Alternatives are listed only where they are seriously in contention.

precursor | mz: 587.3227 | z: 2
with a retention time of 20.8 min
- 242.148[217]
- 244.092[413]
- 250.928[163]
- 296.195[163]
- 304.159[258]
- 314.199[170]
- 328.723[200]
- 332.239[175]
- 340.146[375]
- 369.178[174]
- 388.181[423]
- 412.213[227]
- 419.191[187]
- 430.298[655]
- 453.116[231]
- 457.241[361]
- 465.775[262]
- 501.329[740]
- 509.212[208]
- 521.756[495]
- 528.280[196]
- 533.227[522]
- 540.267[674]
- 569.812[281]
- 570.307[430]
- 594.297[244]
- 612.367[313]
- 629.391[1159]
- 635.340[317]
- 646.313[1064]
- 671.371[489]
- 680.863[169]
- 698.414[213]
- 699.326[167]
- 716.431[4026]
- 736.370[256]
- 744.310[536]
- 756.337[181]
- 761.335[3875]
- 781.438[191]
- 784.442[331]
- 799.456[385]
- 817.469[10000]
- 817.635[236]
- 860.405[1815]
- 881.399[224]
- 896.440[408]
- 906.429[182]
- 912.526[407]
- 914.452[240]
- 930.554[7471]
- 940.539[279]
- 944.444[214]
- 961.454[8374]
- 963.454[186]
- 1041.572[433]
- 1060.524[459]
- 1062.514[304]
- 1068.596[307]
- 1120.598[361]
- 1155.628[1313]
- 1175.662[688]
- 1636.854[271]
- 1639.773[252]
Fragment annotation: 430.298 y4; 501.329 y5; 629.391 y6; 716.431 y7; 817.469 y8; 930.554 y9; 465.775 y9++; 244.092 b2; 914.452 b9; 314.199 y3-NH3; 612.367 y6-NH3; 698.414 y7-H2O; 799.456 y8-H2O; 1041.572 y10-NH3; 340.146 b3-NH3; 896.440 b9-H2O; 242.148 int. QL; 388.181 int. TSQA
ID: DQLTSQAVAIK (near certain, 99%)
Mods: none
Explained intensity: 49%
Backbone bonds with an ion: 7 of 10
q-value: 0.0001
From protein: Mitogen-activated protein kinase (PDIGIT_LOCUS7112, A0A9W4UCX6)
Organism: Periconia digitata
Residues the ladder does not order: D1-Q2, V8-A9, I10-K11

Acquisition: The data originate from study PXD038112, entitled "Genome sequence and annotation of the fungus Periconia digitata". Species sampled: Periconia digitata. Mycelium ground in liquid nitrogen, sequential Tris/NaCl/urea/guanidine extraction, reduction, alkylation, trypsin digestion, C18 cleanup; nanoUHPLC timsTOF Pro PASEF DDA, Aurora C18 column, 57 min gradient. Sample conditions: strain: Y3 (CNCM I-4278); material: mycelium. Protein digestion was performed with trypsin. The instrument used was timsTOF Pro.